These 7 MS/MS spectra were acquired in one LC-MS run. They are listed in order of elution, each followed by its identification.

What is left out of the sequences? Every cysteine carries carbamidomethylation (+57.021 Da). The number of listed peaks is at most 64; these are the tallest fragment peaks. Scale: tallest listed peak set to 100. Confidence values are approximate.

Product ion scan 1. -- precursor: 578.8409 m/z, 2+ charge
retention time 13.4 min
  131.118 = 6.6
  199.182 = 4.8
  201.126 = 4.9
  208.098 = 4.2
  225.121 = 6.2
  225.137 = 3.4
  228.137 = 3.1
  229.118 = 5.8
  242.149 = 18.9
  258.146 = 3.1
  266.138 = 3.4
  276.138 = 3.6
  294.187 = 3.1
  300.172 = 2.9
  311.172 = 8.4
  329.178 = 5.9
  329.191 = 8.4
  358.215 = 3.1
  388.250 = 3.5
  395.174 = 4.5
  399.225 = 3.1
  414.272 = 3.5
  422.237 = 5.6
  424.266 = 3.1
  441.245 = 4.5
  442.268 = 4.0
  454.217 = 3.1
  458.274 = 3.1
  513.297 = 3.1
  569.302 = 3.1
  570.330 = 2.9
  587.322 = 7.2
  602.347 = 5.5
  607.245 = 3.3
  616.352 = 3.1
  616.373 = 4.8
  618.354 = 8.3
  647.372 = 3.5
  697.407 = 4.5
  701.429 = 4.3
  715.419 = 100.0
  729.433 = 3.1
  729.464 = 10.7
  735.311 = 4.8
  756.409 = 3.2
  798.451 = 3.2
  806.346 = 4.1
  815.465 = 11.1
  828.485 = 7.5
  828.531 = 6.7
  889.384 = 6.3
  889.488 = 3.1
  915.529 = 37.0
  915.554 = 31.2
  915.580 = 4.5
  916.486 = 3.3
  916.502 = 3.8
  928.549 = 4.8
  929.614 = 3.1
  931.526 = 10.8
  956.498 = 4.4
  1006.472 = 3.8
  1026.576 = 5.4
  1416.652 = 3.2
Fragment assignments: {"y_3 +FQK": 422.237, "y_5 +PV": 618.354, "y_6 +P": 715.419, "y_6²⁺": 358.215, "y_7 +L": 828.485, "y_8 +S": 915.529, "y_8²⁺": 458.274, "b_2 +LQ": 242.149, "b_3 +S": 329.178, "b_4 +L": 442.268, "y_2-NH3": 258.146, "y_9-NH3": 1026.576, "y_9-H2O²⁺": 513.297, "b_2-NH3": 225.121, "b_3-H2O": 311.172, "a_4": 414.272, "p-NH3²⁺": 570.330}
Sequence: LQSLPPVFQK - 0.99
Backbone bonds with an ion: 5 of 9
Protein: 3-ketoacyl-CoA thiolase, mitochondrial (A0A0K0EH02)

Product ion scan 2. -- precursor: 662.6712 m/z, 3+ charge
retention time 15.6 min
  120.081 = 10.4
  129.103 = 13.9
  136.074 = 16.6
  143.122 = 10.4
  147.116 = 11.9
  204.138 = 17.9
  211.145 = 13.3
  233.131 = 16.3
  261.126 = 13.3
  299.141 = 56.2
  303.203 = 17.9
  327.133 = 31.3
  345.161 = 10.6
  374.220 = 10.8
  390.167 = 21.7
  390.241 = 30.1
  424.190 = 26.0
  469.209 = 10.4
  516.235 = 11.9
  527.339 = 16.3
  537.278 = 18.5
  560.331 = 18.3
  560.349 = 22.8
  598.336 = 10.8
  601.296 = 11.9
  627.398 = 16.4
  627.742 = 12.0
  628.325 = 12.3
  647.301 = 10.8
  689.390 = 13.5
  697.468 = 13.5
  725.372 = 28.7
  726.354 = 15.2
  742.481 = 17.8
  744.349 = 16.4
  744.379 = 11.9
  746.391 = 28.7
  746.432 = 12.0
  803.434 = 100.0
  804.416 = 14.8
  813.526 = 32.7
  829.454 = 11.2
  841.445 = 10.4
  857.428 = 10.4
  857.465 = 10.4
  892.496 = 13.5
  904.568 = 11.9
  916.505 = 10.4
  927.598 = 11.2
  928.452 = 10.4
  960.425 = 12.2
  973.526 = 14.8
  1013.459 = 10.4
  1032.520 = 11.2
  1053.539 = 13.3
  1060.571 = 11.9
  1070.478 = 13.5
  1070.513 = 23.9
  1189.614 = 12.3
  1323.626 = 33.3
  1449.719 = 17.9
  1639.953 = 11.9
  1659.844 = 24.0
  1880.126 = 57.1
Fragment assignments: {"y_1 +K": 147.116, "y_2 +G": 204.138, "y_3 +V": 303.203, "y_4 +S": 390.241, "y_6 +GI": 560.349, "y_7 +E": 689.390, "y_8 +G": 746.391, "y_9 +G": 803.434, "y_10 +I": 916.505, "y_11 +G": 973.526, "y_12 +S": 1060.571, "y_13 +E": 1189.614, "y_15 +PY": 1449.719, "y_15²⁺": 725.372, "y_17 +PI": 1659.844, "b_2 +YY": 327.133, "b_3 +P": 424.190, "b_4 +I": 537.278, "b_8": 1013.459, "b_9 +G": 1070.478, "y_1-H2O": 129.103, "a_2": 299.141, "int. PI": 211.145, "int. YP-CO": 233.131, "int. YP": 261.126, "int. PYE": 390.167, "imm(Y)": 136.074}
Sequence: YYPIPYESGIGGEGISVGK - 0.99
Backbone bonds with an ion: 15 of 18

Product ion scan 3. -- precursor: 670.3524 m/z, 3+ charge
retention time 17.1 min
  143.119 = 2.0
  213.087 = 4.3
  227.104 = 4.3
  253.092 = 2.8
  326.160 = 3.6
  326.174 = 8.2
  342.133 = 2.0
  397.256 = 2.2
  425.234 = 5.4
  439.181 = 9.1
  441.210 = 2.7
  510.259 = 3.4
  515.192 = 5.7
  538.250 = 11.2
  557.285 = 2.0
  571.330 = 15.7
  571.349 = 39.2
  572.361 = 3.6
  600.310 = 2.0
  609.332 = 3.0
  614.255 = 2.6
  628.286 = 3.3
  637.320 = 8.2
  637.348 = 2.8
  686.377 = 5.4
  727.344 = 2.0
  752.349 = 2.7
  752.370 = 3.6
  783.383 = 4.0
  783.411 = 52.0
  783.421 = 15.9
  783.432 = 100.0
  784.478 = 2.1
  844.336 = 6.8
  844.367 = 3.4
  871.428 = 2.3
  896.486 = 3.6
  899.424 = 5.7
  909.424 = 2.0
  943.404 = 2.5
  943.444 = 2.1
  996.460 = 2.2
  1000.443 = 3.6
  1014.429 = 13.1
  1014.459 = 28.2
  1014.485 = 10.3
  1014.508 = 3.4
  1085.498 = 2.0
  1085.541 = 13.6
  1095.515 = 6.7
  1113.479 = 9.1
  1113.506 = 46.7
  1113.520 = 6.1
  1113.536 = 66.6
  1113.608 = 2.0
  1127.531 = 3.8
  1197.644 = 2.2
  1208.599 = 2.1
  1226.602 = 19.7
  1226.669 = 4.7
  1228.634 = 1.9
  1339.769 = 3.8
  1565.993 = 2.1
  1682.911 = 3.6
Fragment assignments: {"y_5": 571.349, "y_6 +D": 686.377, "y_7 +P": 783.421, "b_6": 637.320, "b_7 +D": 752.349, "b_8 +F": 899.424, "b_9 +D": 1014.459, "b_10 +V": 1113.520, "b_11 +I": 1226.602, "b_8-H2O²⁺": 441.210, "b_9-H2O": 996.460, "b_10-H2O": 1095.515, "b_11-H2O": 1208.599, "a_2": 143.119, "a_6": 609.332, "a_8": 871.428, "int. PDPE": 439.181, "int. PDPEV": 538.250}
Sequence: GLSELHDFDVIPDPEVVK - 0.90
Backbone bonds with an ion: 8 of 17
Protein: Cytochrome c oxidase subunit 5A, mitochondrial (A0A0K0DZ18)

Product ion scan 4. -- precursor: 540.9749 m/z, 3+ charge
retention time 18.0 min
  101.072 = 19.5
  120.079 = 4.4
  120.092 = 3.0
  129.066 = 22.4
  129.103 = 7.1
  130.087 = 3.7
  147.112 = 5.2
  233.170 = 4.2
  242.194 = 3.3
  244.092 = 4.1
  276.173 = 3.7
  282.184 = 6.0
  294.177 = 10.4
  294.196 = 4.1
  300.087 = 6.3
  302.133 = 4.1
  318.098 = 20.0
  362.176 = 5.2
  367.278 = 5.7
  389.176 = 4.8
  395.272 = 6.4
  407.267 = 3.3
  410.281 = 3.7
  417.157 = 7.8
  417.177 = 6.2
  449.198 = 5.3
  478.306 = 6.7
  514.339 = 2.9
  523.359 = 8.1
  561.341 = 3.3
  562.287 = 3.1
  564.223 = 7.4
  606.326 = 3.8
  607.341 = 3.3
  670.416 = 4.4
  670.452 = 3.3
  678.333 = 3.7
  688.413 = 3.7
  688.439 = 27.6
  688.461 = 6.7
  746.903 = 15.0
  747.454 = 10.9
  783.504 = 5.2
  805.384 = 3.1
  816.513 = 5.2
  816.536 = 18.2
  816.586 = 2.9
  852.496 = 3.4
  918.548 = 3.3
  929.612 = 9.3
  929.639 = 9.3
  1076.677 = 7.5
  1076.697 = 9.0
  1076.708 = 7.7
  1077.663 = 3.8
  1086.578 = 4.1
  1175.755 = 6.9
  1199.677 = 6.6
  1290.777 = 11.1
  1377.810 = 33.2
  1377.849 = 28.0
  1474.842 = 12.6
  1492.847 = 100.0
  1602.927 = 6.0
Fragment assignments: {"y_1 +K": 147.112, "y_2 +F": 294.177, "y_3 +I": 407.267, "y_4 +A": 478.306, "y_6 +PI": 688.439, "y_7 +K": 816.536, "y_8 +L": 929.612, "y_9 +F": 1076.677, "y_10 +V": 1175.755, "y_11 +D": 1290.777, "y_12 +S": 1377.810, "y_13 +D": 1492.847, "b_2 +GA": 129.066, "b_3 +D": 244.092, "b_8": 805.384, "y_1-H2O": 129.103, "y_1-NH3": 130.087, "y_13-H2O": 1474.842, "a_2": 101.072, "int. SDV": 302.133, "int. SDVF": 449.198, "imm(F)": 120.079}
Sequence: GADSDVFLKPIAIFK - 0.99
Backbone bonds with an ion: 12 of 14
Protein: Glutamine synthetase (A0A0K0EL30)

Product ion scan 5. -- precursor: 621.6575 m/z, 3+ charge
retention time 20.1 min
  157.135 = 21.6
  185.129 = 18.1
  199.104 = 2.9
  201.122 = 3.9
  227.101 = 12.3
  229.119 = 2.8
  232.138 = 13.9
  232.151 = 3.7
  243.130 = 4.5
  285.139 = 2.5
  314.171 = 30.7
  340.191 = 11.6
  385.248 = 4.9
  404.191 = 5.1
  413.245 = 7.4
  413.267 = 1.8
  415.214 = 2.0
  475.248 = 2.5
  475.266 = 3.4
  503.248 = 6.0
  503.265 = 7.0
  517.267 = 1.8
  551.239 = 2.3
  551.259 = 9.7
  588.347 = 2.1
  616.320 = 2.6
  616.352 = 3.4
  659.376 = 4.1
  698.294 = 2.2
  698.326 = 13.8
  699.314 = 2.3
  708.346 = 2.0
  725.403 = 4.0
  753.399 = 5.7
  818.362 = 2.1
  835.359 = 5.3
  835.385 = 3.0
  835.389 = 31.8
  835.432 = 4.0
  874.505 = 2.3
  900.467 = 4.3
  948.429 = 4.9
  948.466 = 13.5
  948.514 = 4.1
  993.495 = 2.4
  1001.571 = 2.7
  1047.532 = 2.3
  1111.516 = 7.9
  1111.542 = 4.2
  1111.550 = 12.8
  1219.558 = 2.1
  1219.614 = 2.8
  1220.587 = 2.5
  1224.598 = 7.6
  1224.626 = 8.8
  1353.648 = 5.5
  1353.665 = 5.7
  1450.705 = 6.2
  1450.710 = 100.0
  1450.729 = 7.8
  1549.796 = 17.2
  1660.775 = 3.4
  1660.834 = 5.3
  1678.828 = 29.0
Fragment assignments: {"y_2 +GR": 232.138, "y_4 +GD": 404.191, "y_5 +F": 551.259, "y_6 +F": 698.326, "y_7 +H": 835.385, "y_8 +I": 948.466, "y_9 +Y": 1111.542, "y_10 +L": 1224.626, "y_11 +E": 1353.665, "y_12 +P": 1450.710, "y_13 +V": 1549.796, "y_13³⁺": 517.267, "y_14 +E": 1678.828, "b_2 +AL": 185.129, "b_3 +E": 314.171, "b_4 +V": 413.245, "y_7-NH3": 818.362, "y_14-H2O": 1660.834, "a_2": 157.135, "a_4": 385.248, "int. EV-CO": 201.122, "int. EV": 229.119, "int. PEL": 340.191, "int. PELYIH": 753.399}
Sequence: ALEVPELYIHFFGDGR - 0.99
Backbone bonds with an ion: 12 of 15

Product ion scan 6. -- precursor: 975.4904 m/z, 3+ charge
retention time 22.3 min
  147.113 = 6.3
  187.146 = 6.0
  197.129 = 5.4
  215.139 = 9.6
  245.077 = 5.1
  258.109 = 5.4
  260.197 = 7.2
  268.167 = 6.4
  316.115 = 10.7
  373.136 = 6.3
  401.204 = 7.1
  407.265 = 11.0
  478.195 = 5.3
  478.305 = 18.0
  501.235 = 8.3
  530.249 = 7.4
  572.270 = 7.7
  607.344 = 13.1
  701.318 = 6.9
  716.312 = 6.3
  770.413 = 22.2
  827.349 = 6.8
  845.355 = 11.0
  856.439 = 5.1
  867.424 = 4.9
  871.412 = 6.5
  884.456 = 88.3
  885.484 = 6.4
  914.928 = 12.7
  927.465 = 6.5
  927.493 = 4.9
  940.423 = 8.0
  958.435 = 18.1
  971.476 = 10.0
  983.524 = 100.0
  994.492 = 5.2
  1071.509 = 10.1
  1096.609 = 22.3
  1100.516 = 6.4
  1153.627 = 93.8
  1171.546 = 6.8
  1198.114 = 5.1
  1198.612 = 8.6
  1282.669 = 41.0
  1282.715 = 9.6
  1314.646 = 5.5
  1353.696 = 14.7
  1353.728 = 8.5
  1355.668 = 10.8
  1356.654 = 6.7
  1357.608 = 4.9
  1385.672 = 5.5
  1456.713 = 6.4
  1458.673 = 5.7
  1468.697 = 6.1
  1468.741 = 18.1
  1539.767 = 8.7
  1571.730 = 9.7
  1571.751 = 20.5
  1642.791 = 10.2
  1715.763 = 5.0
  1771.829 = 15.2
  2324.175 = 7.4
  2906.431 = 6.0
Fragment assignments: {"y_1 +K": 147.113, "y_2 +I": 260.197, "y_3 +F": 407.265, "y_4 +A": 478.305, "y_5 +E": 607.344, "y_6 +Y": 770.413, "y_7 +N": 884.456, "y_8 +V": 983.524, "y_9 +L": 1096.609, "y_10 +G": 1153.627, "y_11 +E": 1282.669, "y_12 +A": 1353.696, "y_13 +D": 1468.741, "y_14 +A": 1539.767, "y_17²⁺ +KDA": 927.465, "y_21": 2324.175, "y_22²⁺ +A": 1198.114, "y_25²⁺ +ADE": 1355.668, "b_2 +LT": 215.139, "b_4 +AD": 401.204, "b_5 +E": 530.249, "b_7 +AD": 716.312, "b_8 +E": 845.355, "b_9 +L": 958.435, "b_10 +L": 1071.509, "b_12 +KD": 1314.646, "b_13 +A": 1385.672, "b_14 +A": 1456.713, "b_15 +D": 1571.751, "b_16 +A": 1642.791, "b_17 +E": 1771.829, "b_18²⁺ +G": 914.928, "b_19²⁺ +L": 971.476, "y_7-NH3": 867.424, "b_2-H2O": 197.129, "b_3-H2O": 268.167, "b_8-H2O": 827.349, "b_9-H2O": 940.423, "a_2": 187.146, "int. DE": 245.077, "int. DAA": 258.109, "int. ADE": 316.115, "int. DAAD": 373.136, "int. NYEA": 478.195, "y_22²⁺ 13C": 1198.612}
Sequence: LTADEADELLKDAADAEGLVNYEAFIK - 0.99
Backbone bonds with an ion: 23 of 26
Protein: EF-hand domain-containing protein (A0A0K0E289)

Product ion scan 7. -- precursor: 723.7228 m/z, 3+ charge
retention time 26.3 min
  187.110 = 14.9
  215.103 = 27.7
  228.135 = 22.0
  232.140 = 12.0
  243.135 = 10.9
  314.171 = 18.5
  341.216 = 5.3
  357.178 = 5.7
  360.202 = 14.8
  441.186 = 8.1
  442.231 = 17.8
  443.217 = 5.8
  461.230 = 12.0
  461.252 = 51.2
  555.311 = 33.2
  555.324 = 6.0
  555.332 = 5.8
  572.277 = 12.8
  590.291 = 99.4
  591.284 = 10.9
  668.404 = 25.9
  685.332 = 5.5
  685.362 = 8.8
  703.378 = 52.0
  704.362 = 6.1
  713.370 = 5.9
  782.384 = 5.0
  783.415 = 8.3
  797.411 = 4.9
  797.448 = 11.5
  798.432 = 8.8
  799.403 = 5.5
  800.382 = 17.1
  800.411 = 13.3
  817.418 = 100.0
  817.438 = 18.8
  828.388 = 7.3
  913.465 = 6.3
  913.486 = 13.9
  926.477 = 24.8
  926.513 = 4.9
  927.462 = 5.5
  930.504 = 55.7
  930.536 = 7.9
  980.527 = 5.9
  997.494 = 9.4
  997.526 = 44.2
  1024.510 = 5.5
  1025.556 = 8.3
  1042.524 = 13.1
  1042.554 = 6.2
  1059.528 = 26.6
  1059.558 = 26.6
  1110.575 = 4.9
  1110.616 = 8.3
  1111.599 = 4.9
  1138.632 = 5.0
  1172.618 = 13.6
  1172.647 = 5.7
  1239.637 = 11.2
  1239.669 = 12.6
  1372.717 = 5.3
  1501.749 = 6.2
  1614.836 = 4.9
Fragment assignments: {"y_2 +GR": 232.140, "y_3 +Q": 360.202, "y_4 +T": 461.252, "y_5 +E": 590.291, "y_6 +L": 703.378, "y_7 +N": 817.418, "y_8 +L": 930.504, "y_9 +E": 1059.558, "y_10 +L": 1172.618, "y_12 +EA": 1372.717, "y_13 +E": 1501.749, "y_14 +L": 1614.836, "b_2 +DV": 215.103, "b_3 +V": 314.171, "b_4 +Q": 442.231, "b_5 +L": 555.311, "b_6 +L": 668.404, "b_7 +E": 797.448, "b_8 +E": 926.477, "b_9 +A": 997.526, "b_10 +L": 1110.616, "b_11 +E": 1239.637, "y_5-H2O": 572.277, "y_6-H2O": 685.362, "y_7-H2O": 799.403, "y_7-NH3": 800.382, "y_8-NH3": 913.465, "y_9-NH3": 1042.524, "a_2": 187.110, "int. VQ": 228.135, "int. LE": 243.135, "int. ELN": 357.178, "int. LEEA": 443.217}
Sequence: DVVQLLEEALELNLETQGR - 0.99
Backbone bonds with an ion: 16 of 18
Protein: Phosphotransferase (A0A0K0EFR5)

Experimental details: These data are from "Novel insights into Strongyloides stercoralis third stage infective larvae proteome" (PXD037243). The sample originates from Strongyloides stercoralis. Experimental condition: material: infective third-stage larvae (iL3); time: 3 days agar plate culture; extract: RapiGest SF in TEAB lysate, tryptic digest. The peptides come from proteins digested with trypsin. Mass spectrometer: TripleTOF 5600.